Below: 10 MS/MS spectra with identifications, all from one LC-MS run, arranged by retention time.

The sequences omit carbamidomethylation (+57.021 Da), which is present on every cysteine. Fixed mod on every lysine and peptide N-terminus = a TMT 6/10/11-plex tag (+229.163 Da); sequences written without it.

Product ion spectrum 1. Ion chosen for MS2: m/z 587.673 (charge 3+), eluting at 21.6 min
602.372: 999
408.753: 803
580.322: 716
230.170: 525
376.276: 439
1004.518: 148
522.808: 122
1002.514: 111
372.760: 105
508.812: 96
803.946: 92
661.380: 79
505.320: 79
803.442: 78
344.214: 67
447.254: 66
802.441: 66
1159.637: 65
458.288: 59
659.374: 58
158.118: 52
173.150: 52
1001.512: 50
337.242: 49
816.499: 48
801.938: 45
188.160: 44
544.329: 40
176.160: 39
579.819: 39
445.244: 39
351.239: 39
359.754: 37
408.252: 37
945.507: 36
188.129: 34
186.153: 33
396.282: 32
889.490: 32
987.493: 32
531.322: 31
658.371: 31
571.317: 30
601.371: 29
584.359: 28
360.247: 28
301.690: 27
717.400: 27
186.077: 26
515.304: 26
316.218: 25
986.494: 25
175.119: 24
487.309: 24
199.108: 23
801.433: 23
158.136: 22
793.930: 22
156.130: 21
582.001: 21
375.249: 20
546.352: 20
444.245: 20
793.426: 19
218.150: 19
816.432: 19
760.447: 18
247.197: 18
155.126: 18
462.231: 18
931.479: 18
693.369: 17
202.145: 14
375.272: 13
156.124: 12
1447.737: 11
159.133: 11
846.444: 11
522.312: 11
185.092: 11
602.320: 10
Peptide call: NKDVEDPEK
Conf.: 99%
Calculated mass: 1759.9925 Da | Matched intensity: 66% | Cleavages seen: 8 of 8 | Protein: Electron transfer flavoprotein regulatory factor 1 (Etfrf1, Q91V16) | Taxon: Mus musculus
Identified fragments: 230.170 is intact tag | 301.690 is y3 2+ | 316.218 is a1 | 344.214 is b1 | 351.239 is b2 2+ | 376.276 is y1 | 408.753 is b3 2+ | 458.288 is b4 2+ | 487.309 is y2-H2O | 505.320 is y2 | 522.808 is b5 2+ | 571.317 is b6-H2O 2+ | 580.322 is b6 2+ | 582.001 is p-NH3 3+ | 584.359 is y3-H2O | 602.372 is y3 | 693.369 is b8 2+ | 717.400 is y4 | 816.499 is b3 | 846.444 is y5 | 945.507 is y6 | 1159.637 is b6

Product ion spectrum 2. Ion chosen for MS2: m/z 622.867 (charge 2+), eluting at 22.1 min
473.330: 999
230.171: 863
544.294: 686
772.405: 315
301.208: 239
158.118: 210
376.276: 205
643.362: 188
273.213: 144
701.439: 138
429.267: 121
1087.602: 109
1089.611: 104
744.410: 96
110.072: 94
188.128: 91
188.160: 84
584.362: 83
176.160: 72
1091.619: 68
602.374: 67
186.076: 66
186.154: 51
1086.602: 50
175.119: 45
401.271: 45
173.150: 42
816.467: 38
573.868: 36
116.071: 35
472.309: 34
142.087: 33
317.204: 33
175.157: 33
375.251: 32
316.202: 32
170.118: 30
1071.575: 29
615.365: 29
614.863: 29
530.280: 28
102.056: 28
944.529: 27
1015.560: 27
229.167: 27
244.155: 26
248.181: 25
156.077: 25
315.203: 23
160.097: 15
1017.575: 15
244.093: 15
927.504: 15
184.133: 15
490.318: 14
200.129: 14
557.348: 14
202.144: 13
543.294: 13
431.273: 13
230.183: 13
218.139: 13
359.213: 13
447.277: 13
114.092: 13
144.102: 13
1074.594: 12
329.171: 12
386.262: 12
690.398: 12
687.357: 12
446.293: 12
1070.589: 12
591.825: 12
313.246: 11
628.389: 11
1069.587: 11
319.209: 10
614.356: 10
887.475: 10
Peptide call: AQDVEPK
Conf.: 99%
Calculated mass: 1243.7178 Da | Matched intensity: 69% | Cleavages seen: 6 of 6 | Protein: Tensin-1 (Tns1, E9Q0S6) | Taxon: Mus musculus
Identified fragments: 102.056 is E immonium | 230.171 is intact tag | 244.093 is QD internal | 273.213 is a1 | 301.208 is b1 | 376.276 is y1 | 401.271 is a2 | 429.267 is b2 | 473.330 is y2 | 544.294 is b3 | 584.362 is y3-H2O | 602.374 is y3 | 614.356 is p-NH3 2+ | 615.365 is a4 | 643.362 is b4 | 701.439 is y4 | 744.410 is a5 | 772.405 is b5 | 816.467 is y5 | 927.504 is y6-NH3 | 944.529 is y6

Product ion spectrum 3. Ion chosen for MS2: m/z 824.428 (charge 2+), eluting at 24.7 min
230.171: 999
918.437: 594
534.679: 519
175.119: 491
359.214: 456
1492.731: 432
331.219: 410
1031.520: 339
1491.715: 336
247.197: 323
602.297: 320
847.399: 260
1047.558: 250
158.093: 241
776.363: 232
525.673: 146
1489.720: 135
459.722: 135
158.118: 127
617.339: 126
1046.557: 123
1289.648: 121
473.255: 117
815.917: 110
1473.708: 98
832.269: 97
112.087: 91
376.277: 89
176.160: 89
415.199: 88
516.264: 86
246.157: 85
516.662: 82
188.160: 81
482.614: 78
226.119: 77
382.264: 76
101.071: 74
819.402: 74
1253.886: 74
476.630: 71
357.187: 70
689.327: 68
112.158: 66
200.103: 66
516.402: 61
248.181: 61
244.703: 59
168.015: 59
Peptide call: EGGESSAALATAQAR
Conf.: 99%
Calculated mass: 1646.8427 Da | Matched intensity: 59% | Cleavages seen: 10 of 14 | Protein: Tetratricopeptide repeat protein 32 (Ttc32, Q9DAC7) | Taxon: Mus musculus
Identified fragments: 101.071 is Q immonium | 112.087 is R-NH3 immonium | 158.093 is y1-NH3 | 175.119 is y1 | 200.103 is AQ internal | 230.171 is intact tag | 246.157 is y2 | 331.219 is a1 | 357.187 is y3-NH3 | 359.214 is b1 | 473.255 is b3 | 602.297 is b4 | 617.339 is y6 | 689.327 is b5 | 776.363 is b6 | 815.917 is p-NH3 2+ | 819.402 is a7 | 847.399 is b7 | 918.437 is b8 | 1031.520 is b9 | 1046.557 is y11 | 1289.648 is y14

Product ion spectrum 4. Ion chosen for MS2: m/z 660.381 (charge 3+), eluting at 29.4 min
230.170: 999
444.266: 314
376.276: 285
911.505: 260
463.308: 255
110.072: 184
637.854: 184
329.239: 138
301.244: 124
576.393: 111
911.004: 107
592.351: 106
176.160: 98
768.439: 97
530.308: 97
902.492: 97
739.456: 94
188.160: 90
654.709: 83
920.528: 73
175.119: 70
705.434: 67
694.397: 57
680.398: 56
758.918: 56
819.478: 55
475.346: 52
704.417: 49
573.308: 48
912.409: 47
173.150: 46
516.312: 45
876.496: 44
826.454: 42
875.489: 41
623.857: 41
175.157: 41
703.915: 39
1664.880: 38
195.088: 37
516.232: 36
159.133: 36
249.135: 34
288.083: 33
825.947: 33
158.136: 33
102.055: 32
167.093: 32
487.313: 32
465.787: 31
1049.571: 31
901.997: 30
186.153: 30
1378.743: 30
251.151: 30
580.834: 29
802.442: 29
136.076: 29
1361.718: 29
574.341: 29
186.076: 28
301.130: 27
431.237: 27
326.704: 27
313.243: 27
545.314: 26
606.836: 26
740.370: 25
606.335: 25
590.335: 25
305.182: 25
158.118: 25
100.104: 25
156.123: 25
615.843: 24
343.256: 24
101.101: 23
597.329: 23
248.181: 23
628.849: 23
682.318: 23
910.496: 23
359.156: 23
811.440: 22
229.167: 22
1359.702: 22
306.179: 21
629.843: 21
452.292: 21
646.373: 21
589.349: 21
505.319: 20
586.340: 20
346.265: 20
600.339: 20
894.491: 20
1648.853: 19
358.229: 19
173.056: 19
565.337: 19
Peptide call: VDEKETNLESK
Conf.: 99%
Calculated mass: 1978.1191 Da | Matched intensity: 54% | Cleavages seen: 10 of 10 | Protein: Smoothelin-like protein 1 (Smtnl1, Q99LM3) | Taxon: Mus musculus
Identified fragments: 102.055 is E immonium | 230.170 is intact tag | 301.244 is a1 | 329.239 is b1 | 376.276 is y1 | 444.266 is b2 | 463.308 is y2 | 465.787 is b4 2+ | 530.308 is b5 2+ | 545.314 is a3 | 573.308 is b3 | 574.341 is y3-H2O | 580.834 is b6 2+ | 592.351 is y3 | 628.849 is b7-H2O 2+ | 637.854 is b7 2+ | 654.709 is p-NH3 3+ | 694.397 is b8 2+ | 703.915 is y8 2+ | 704.417 is y8 2+ iso1 | 705.434 is y4 | 758.918 is b9 2+ | 768.439 is y9 2+ | 819.478 is y5 | 825.947 is y10 2+ | 826.454 is y10 2+ iso1 | 920.528 is y6 | 1049.571 is y7

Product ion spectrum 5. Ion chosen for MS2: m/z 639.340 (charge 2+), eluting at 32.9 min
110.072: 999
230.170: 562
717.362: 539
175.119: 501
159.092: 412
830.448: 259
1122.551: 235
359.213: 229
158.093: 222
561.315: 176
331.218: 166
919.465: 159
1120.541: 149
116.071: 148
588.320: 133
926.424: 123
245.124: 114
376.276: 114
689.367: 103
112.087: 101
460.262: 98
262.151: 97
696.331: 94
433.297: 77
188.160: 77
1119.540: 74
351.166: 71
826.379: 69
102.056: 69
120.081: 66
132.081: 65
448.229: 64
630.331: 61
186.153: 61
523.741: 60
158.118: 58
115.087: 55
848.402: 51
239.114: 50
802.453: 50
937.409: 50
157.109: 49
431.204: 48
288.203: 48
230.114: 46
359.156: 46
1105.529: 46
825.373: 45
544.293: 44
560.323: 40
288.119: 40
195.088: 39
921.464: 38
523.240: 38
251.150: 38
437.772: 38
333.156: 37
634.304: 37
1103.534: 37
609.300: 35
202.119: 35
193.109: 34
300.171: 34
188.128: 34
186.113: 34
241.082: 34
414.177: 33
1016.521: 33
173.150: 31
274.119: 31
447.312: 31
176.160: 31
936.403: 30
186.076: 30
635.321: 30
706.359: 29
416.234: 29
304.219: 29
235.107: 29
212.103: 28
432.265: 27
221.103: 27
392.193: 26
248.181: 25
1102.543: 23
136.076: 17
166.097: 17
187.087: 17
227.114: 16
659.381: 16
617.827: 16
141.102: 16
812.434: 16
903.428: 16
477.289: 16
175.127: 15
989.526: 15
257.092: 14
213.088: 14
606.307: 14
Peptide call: ETQELWSR
Conf.: 99%
Calculated mass: 1276.6615 Da | Matched intensity: 51% | Cleavages seen: 7 of 7 | Protein: Fructosamine-3-kinase (Fn3k, Q9ER35) | Taxon: Mus musculus
Identified fragments: 102.056 is E immonium | 112.087 is R-NH3 immonium | 157.109 is y1-H2O | 158.093 is y1-NH3 | 159.092 is W immonium | 175.119 is y1 | 230.170 is intact tag | 245.124 is y2-NH3 | 262.151 is y2 | 331.218 is a1 | 359.156 is TQE internal | 359.213 is b1 | 431.204 is y3-NH3 | 432.265 is a2 | 448.229 is y3 | 460.262 is b2 | 544.293 is y4-NH3 | 560.323 is a3 | 561.315 is y4 | 588.320 is b3 | 630.331 is p-H2O 2+ | 689.367 is a4 | 717.362 is b4 | 802.453 is a5 | 812.434 is b5-H2O | 830.448 is b5 | 919.465 is y7 | 1016.521 is b6

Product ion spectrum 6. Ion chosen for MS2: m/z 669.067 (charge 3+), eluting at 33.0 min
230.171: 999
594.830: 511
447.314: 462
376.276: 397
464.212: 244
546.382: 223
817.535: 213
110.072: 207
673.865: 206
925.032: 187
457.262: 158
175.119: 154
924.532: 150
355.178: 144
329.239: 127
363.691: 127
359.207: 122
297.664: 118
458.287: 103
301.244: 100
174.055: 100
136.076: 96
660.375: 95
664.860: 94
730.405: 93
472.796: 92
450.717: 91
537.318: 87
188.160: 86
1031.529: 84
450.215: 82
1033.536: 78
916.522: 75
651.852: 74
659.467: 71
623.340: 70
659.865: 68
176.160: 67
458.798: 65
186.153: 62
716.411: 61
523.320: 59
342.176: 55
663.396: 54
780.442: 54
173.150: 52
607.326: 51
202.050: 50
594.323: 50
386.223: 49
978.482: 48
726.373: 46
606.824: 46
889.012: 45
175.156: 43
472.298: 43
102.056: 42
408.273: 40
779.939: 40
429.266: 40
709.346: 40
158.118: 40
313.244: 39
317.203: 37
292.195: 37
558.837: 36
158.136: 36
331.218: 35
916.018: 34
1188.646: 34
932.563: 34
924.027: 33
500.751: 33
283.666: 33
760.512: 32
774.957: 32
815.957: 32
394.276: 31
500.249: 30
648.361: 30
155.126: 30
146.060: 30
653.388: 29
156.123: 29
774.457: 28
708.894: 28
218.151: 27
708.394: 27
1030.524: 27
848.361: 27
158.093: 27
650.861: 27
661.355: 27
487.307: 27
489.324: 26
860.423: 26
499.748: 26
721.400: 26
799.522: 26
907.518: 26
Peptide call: VEKEEDGTLVAK
Conf.: 99%
Calculated mass: 2004.1712 Da | Matched intensity: 49% | Cleavages seen: 11 of 11 | Protein: Protein adenylyltransferase SelO, mitochondrial (Selenoo, Q9DBC0) | Taxon: Mus musculus
Identified fragments: 102.056 is E immonium | 230.171 is intact tag | 301.244 is a1 | 329.239 is b1 | 376.276 is y1 | 408.273 is b3 2+ | 447.314 is y2 | 458.287 is b2 | 472.796 is b4 2+ | 537.318 is b5 2+ | 546.382 is y3 | 594.830 is b6 2+ | 623.340 is b7 2+ | 659.467 is y4 | 663.396 is p-NH3 3+ | 664.860 is b8-H2O 2+ | 673.865 is b8 2+ | 721.400 is b9-H2O 2+ | 730.405 is b9 2+ | 760.512 is y5 | 774.457 is y10 2+ | 774.957 is y10 2+ iso1 | 779.939 is b10 2+ | 780.442 is b10 2+ iso1 | 799.522 is y6-H2O | 817.535 is y6 | 932.563 is y7 | 1188.646 is b6

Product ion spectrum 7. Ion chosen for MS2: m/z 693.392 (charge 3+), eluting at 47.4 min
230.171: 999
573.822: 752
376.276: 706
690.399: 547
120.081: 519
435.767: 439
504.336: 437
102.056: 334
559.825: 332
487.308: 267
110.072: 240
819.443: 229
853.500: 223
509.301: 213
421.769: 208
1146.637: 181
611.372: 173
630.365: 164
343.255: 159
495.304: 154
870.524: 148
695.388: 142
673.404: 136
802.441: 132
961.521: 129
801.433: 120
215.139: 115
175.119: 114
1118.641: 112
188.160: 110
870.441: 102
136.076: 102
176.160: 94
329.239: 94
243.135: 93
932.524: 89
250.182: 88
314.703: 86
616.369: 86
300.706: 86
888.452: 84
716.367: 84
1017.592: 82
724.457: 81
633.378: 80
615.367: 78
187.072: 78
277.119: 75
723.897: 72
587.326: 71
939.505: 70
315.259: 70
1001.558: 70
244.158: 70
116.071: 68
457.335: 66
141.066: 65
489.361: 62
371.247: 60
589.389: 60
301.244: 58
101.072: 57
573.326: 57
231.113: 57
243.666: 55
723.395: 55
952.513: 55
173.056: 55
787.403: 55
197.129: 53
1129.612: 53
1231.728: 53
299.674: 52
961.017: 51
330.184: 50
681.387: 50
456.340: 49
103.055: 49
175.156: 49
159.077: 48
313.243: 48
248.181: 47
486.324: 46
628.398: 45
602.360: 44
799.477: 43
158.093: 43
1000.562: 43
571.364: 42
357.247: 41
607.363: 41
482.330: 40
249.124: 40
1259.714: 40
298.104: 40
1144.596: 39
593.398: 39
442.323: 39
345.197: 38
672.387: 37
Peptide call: IRELEFELEGEQK
Conf.: 99%
Calculated mass: 2077.1461 Da | Matched intensity: 66% | Cleavages seen: 12 of 12 | Protein: Myosin-3 (Myh3, P13541) | Taxon: Mus musculus
Identified fragments: 101.072 is Q immonium | 102.056 is E immonium | 120.081 is F immonium | 159.077 is EG-CO internal | 187.072 is EG internal | 215.139 is EL-CO internal | 230.171 is intact tag | 243.135 is EL internal | 244.158 is y2-NH3 2+ | 249.124 is EF-CO internal | 250.182 is b2 2+ | 277.119 is EF internal | 314.703 is b3 2+ | 315.259 is a1 | 343.255 is b1 | 371.247 is b4 2+ | 376.276 is y1 | 435.767 is b5 2+ | 482.330 is b2-NH3 | 486.324 is y2-H2O | 487.308 is y2-NH3 | 504.336 is y2 | 509.301 is b6 2+ | 573.822 is b7 2+ | 611.372 is b3-NH3 | 615.367 is y3-H2O | 628.398 is b3 | 630.365 is b8 2+ | 633.378 is y3 | 672.387 is y4-H2O | 690.399 is y4 | 723.395 is b10 2+ | 723.897 is b10 2+ iso1 | 724.457 is b4-NH3 | 801.433 is y5-H2O | 819.443 is y5 | 853.500 is b5-NH3 | 870.524 is b5 | 932.524 is y6 | 1000.562 is b6-NH3 | 1017.592 is b6 | 1118.641 is a7 | 1129.612 is b7-NH3 | 1146.637 is b7 | 1231.728 is a8 | 1259.714 is b8

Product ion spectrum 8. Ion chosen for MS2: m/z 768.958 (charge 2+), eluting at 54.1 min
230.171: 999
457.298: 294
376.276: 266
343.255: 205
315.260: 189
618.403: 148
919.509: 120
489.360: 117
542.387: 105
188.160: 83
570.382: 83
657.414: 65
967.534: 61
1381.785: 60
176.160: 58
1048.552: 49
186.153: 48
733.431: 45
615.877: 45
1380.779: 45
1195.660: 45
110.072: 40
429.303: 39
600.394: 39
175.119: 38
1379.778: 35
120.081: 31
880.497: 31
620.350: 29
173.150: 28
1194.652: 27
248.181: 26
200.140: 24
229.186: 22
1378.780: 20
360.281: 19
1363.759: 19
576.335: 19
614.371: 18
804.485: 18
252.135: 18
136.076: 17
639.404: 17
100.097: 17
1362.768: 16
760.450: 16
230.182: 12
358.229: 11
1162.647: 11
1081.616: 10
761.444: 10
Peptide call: INISFDELK
Conf.: 99%
Calculated mass: 1535.8965 Da | Matched intensity: 78% | Cleavages seen: 8 of 8 | Protein: GDP-Man:Man(3)GlcNAc(2)-PP-Dol alpha-1,2-mannosyltransferase (Alg11, Q3TZM9) | Taxon: Mus musculus
Identified fragments: 120.081 is F immonium | 230.171 is intact tag | 315.260 is a1 | 343.255 is b1 | 376.276 is y1 | 429.303 is a2 | 457.298 is b2 | 489.360 is y2 | 542.387 is a3 | 570.382 is b3 | 600.394 is y3-H2O | 618.403 is y3 | 639.404 is b4-H2O | 657.414 is b4 | 733.431 is y4 | 760.450 is p-NH3 2+ | 804.485 is b5 | 880.497 is y5 | 919.509 is b6 | 967.534 is y6 | 1048.552 is b7 | 1194.652 is y8

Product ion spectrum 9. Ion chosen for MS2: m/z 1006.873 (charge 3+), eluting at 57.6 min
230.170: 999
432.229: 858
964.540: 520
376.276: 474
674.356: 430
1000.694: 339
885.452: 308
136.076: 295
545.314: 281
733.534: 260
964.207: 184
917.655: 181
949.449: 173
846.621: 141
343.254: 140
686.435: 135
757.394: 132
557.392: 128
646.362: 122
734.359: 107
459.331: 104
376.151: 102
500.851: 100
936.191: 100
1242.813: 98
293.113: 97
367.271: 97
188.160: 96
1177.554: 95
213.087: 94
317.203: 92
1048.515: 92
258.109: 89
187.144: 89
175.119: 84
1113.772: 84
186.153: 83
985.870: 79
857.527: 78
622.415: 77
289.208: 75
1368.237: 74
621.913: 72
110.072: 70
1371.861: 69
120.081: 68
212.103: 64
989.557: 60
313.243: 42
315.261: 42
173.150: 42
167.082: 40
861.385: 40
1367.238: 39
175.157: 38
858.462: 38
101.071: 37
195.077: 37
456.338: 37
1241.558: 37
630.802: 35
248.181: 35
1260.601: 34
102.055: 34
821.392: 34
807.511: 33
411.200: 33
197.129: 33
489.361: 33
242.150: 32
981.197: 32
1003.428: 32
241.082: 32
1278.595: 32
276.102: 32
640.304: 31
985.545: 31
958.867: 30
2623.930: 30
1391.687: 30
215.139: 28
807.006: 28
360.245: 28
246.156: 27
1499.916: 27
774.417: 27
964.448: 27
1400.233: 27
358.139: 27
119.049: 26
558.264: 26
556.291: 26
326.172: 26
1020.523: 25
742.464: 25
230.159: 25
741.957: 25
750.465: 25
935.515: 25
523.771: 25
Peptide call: SDLEM[Oxidation]QYETLQEELM[Oxidation]ALKK
Conf.: 99%
Calculated mass: 3017.5910 Da | Matched intensity: 59% | Cleavages seen: 11 of 18 | Protein: Keratin, type I cytoskeletal 9 (KRT9, P35527) | Taxon: Homo sapiens
Identified fragments: 101.071 is Q immonium | 102.055 is E immonium | 136.076 is Y immonium | 230.170 is intact tag | 289.208 is a1 | 317.203 is b1 | 367.271 is y2 2+ | 376.276 is y1 | 432.229 is b2 | 459.331 is y4 2+ | 545.314 is b3 | 646.362 is a4 | 674.356 is b4 | 733.534 is y2 | 757.394 is b5-CH4SO | 821.392 is b5 | 846.621 is y3 | 885.452 is b6-CH4SO | 917.655 is y4 | 949.449 is b6 | 985.545 is p-CH4SO 3+ | 1000.694 is y5-CH4SO | 1048.515 is b7-CH4SO | 1113.772 is y6-CH4SO | 1177.554 is b8-CH4SO | 1241.558 is b8 | 1242.813 is y7-CH4SO | 1371.861 is y8-CH4SO | 1391.687 is b10-CH4SO | 1499.916 is y9-CH4SO

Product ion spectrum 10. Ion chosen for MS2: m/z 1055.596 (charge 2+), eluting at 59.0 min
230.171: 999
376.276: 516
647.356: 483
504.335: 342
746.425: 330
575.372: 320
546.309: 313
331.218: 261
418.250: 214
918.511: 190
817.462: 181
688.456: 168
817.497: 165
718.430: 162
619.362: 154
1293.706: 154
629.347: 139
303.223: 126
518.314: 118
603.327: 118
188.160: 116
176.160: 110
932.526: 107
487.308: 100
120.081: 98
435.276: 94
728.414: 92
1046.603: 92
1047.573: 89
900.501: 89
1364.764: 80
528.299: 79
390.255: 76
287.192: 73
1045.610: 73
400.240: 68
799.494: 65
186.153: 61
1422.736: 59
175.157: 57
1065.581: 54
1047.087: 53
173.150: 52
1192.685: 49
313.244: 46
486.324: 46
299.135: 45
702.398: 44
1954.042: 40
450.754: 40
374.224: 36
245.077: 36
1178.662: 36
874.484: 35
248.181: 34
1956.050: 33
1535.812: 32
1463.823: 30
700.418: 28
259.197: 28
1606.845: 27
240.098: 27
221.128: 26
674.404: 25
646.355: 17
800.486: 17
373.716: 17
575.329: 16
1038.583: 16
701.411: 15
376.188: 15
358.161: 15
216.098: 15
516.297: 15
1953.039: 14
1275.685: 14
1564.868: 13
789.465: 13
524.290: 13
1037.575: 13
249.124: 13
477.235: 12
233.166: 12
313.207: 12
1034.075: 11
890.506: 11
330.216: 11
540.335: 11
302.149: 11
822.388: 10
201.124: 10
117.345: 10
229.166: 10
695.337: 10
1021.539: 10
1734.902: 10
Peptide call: TSQTVATFLDELAQK
Conf.: 99%
Calculated mass: 2109.1723 Da | Matched intensity: 80% | Cleavages seen: 14 of 14 | Protein: Thimet oligopeptidase (Thop1, Q8C1A5) | Taxon: Mus musculus
Identified fragments: 120.081 is F immonium | 201.124 is TV internal | 216.098 is SQ internal | 221.128 is TF-CO internal | 230.171 is intact tag | 245.077 is DE internal | 249.124 is TF internal | 303.223 is a1 | 331.218 is b1 | 358.161 is LDE internal | 376.188 is FLD internal | 376.276 is y1 | 390.255 is a2 | 400.240 is b2-H2O | 418.250 is b2 | 477.235 is TFLD internal | 486.324 is y2-H2O | 487.308 is y2-NH3 | 504.335 is y2 | 518.314 is a3 | 528.299 is b3-H2O | 546.309 is b3 | 575.372 is y3 | 619.362 is a4 | 629.347 is b4-H2O | 647.356 is b4 | 688.456 is y4 | 718.430 is a5 | 728.414 is b5-H2O | 746.425 is b5 | 789.465 is a6 | 799.494 is y5-H2O | 817.462 is b6 | 817.497 is y5 | 900.501 is b7-H2O | 918.511 is b7 | 932.526 is y6 | 1045.610 is y7 | 1047.087 is p-NH3 2+ | 1047.573 is b8-H2O | 1065.581 is b8 | 1178.662 is b9 | 1192.685 is y8 | 1275.685 is b10-H2O | 1364.764 is y10 | 1422.736 is b11 | 1463.823 is y11 | 1535.812 is b12 | 1564.868 is y12 | 1606.845 is b13 | 1734.902 is b14

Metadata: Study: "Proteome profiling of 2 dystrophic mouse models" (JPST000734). The sample under study is from Mus musculus. Conditions of this sample: strain: C57BL/6 background; material: tibialis anterior muscle; health: mixed: healthy and Duchenne muscular dystrophy models; time: 80 weeks of age; multiplexed genotypes: wild type, mdx, mdx52 (3 mice each); fraction: IEF fraction 44. The protein sample was treated with trypsin for digestion. Fragment spectra were generated by HCD and measured on Q Exactive.